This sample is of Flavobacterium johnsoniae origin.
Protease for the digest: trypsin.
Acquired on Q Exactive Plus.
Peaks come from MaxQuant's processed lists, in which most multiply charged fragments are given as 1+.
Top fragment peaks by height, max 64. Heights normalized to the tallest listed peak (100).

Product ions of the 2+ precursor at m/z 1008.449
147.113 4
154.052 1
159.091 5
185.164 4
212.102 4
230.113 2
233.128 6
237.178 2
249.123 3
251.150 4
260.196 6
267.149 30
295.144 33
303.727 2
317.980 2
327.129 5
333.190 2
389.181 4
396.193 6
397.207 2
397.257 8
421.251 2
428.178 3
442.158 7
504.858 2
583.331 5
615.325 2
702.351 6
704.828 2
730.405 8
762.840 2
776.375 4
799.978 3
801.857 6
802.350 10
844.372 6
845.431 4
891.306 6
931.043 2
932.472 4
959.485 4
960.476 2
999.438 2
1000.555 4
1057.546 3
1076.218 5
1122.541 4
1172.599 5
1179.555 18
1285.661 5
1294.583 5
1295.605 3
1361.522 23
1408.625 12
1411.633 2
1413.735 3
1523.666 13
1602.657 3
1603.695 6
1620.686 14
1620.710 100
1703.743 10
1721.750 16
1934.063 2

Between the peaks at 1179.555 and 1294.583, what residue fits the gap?
Observed difference: 115.028. Matching residue: aspartate (D). Residue mass: 115.027.

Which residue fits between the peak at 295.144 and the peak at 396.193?
The match is threonine (T): gap 101.049, residue mass 101.048.

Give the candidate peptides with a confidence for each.
1. FFTPN[+0.9840]NDGYNDFWHIK, probability 95%

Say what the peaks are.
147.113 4 y1
154.052 1 ?
159.091 5 immonium W
185.164 4 ?
212.102 4 ?
230.113 2 ?
233.128 6 ?
237.178 2 ?
249.123 3 internal FT
251.150 4 internal HI
260.196 6 y2
267.149 30 a2
295.144 33 b2
303.727 2 ?
317.980 2 ?
327.129 5 internal PN[+0.9840]N
333.190 2 ?
389.181 4 ?
396.193 6 b3
397.207 2 ?
397.257 8 y3
421.251 2 ?
428.178 3 internal TPN[+0.9840]N
442.158 7 internal PN[+0.9840]ND
504.858 2 ?
583.331 5 y4
615.325 2 ?
702.351 6 ?
704.828 2 y11++
730.405 8 y5
762.840 2 ?
776.375 4 ?
799.978 3 ?
801.857 6 y13-H2O++
802.350 10 y13-NH3++
844.372 6 ?
845.431 4 y6
891.306 6 ?
931.043 2 ?
932.472 4 ?
959.485 4 y7
960.476 2 ?
999.438 2 precursor-H2O++
1000.555 4 ?
1057.546 3 ?
1076.218 5 ?
1122.541 4 y8
1172.599 5 ?
1179.555 18 y9
1285.661 5 ?
1294.583 5 y10
1295.605 3 ?
1361.522 23 ?
1408.625 12 y11
1411.633 2 ?
1413.735 3 ?
1523.666 13 y12
1602.657 3 ?
1603.695 6 y13-NH3
1620.686 14 ?
1620.710 100 y13
1703.743 10 y14-H2O
1721.750 16 y14
1934.063 2 ?

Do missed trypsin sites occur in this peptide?
Missed sites: 0.

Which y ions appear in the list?
y1, y2, y3, y4, y5, y6, y7, y8, y9, y10, y11, y12, y13 and y14.